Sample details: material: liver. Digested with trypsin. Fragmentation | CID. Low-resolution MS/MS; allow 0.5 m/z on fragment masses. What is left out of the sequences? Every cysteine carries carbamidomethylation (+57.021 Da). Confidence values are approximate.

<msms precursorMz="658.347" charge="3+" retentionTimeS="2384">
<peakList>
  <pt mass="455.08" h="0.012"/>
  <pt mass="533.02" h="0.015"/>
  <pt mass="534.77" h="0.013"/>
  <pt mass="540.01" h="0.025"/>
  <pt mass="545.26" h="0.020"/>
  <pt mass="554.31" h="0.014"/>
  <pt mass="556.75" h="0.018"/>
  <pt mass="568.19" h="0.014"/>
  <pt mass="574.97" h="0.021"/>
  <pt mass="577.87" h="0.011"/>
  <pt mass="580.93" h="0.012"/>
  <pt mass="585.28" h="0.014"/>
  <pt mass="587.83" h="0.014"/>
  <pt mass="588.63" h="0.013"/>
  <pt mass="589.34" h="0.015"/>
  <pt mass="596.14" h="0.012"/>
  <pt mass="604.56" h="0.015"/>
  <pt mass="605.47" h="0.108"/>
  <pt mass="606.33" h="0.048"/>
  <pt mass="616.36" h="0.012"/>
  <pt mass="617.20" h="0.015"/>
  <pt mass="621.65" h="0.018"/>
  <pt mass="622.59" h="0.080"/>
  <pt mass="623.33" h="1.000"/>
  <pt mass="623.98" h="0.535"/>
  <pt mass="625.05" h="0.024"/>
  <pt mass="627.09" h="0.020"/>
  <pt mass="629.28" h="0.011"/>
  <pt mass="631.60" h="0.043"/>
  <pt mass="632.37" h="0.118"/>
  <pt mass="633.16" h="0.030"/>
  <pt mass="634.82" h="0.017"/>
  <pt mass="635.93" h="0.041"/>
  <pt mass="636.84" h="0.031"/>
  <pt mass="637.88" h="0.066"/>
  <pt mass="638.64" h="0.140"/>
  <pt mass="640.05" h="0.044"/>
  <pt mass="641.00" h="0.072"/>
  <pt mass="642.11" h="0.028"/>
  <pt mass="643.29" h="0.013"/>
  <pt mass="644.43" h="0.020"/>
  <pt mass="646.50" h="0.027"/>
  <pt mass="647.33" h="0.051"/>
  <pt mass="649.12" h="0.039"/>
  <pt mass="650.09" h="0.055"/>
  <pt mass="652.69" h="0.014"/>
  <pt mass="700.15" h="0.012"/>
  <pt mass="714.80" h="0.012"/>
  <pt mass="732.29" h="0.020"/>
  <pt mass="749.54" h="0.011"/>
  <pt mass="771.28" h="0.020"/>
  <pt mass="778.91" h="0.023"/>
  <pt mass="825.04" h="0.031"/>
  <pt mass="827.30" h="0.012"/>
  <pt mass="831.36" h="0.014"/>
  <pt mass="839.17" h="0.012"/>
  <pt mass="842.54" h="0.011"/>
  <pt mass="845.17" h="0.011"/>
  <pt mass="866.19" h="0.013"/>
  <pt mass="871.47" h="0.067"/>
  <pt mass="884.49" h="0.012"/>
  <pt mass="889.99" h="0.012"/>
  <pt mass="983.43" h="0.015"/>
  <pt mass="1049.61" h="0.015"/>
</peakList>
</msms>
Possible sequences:
1. EKGPYYTHLGAGPSVAAVR - likely
Explained peaks:
545.26	b9++
637.88	b12++